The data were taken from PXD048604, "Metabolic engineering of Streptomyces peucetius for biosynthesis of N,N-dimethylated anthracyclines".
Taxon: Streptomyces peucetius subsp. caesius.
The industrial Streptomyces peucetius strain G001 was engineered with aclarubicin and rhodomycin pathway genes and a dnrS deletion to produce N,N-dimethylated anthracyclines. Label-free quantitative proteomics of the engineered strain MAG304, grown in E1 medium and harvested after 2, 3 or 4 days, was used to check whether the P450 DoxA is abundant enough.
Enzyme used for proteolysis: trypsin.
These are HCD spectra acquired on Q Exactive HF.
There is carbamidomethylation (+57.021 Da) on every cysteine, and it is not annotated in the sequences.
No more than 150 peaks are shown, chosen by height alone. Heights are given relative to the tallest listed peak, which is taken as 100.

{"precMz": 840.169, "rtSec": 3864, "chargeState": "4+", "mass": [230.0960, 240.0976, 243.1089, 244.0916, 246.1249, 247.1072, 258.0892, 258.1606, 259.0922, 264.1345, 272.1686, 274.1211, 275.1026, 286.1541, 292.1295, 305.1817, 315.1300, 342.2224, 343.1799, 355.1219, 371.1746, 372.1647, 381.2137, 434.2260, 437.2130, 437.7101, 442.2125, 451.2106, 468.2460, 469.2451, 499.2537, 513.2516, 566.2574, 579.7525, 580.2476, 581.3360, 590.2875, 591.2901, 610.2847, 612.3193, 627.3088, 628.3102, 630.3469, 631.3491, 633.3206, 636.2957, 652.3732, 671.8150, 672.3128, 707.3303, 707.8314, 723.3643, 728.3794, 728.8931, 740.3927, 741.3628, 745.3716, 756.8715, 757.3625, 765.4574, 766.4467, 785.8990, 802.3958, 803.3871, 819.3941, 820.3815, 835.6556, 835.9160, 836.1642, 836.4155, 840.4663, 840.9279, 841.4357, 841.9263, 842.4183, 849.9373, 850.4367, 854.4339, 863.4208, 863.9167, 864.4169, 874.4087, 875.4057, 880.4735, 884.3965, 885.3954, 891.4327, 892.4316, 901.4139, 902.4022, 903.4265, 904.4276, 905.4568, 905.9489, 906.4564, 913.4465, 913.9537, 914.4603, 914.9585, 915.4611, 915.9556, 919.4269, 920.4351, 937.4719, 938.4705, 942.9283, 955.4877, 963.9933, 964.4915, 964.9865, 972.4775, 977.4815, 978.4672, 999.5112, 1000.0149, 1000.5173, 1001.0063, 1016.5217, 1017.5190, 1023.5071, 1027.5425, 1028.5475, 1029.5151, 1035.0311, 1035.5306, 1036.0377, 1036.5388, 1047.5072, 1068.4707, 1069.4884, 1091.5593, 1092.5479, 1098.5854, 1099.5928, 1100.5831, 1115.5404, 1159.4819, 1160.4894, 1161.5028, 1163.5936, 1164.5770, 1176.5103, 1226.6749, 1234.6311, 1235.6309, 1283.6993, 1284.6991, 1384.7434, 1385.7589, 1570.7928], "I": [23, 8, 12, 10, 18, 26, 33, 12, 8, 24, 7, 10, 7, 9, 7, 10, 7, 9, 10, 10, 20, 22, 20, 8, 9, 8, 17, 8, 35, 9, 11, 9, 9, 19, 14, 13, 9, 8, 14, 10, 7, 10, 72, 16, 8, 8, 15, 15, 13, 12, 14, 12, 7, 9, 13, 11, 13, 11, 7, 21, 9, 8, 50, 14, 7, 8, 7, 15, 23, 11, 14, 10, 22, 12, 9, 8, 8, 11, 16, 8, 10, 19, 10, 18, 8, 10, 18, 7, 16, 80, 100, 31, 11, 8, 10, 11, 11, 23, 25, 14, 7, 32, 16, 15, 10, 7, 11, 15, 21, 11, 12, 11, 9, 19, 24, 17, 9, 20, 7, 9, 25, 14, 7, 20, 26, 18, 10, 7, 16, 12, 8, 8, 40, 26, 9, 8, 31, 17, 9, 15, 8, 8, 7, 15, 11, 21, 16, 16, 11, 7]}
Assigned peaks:
381.2137,y3 +YAK
468.2460,y4 +S
581.3360,y5 +L
652.3732,y6 +A
765.4574,y7 +L
880.4735,y8 +D
1027.5425,y9 +F
1098.5854,y10 +A
1226.6749,y11 +K
1283.6993,y12 +G
1384.7434,y13 +T
1570.7928,y15 +DA
785.8990,y15^2
849.9373,y16^2 +Q
914.4603,y17^2 +E
963.9933,y18^2 +V
999.5112,y19^2 +A
1035.0311,y20^2 +A
1091.5593,y21^2 +I
292.1295,b2 +QY
919.4269,b8
1176.5103,b10 +PC
1047.5072,b29^3
905.4568,y17-H2O^2
955.4877,y18-NH3^2
274.1211,b2-H2O
275.1026,b2-NH3
901.4139,b8-H2O
902.4022,b8-NH3
1159.4819,b10-NH3
579.7525,b10-H2O^2
636.2957,b11-H2O^2
671.8150,b12-H2O^2
707.3303,b13-H2O^2
707.8314,b13-NH3^2
756.8715,b14-H2O^2
757.3625,b14-NH3^2
942.9283,b17-H2O^2
264.1345,a2
891.4327,a8
835.6556,p-H2O^4
835.9160,p-NH3^4
230.0960,internal PC-CO
244.0916,internal QD
258.0892,internal PC
259.0922,internal EE
315.1300,internal QDA
371.1746,internal PCI
442.2125,internal PCIA
513.2516,internal PCIAA
612.3193,internal PCIAAV
469.2451,y4+i
672.3128,b12-H2O^2+i
836.1642,p-NH3^4+i
836.4155,p-NH3^4+2i
850.4367,y16^2+i
892.4316,a8+i
914.9585,y17^2+i
915.4611,y17^2+2i
915.9556,y17^2+3i
920.4351,b8+i
964.4915,y18^2+i
964.9865,y18^2+2i
1000.0149,y19^2+i
1000.5173,y19^2+2i
1028.5475,y9+i
1035.5306,y20^2+i
1036.0377,y20^2+2i
1036.5388,y20^2+3i
1099.5928,y10+i
1160.4894,b10-NH3+i
1161.5028,b10-NH3+2i
1284.6991,y12+i
Match: QYEEGRGVPCIAAVEQDATGKAFDLALSYAK
Certainty: firm, 99%
Modifications: only the fixed ones; Molecular formula: C147H229N39O49S; Matched intensity: 53%; Source protein: Ketol-acid reductoisomerase (NADP(+)) (ilvC, A0ABY6IF96); Species: Streptomyces peucetius; Precursor neutral mass: 3356.647 Da; Residues whose order the peaks leave open: Q1-Y2, E3-V8, P9-C10, D17-A18, A30-K31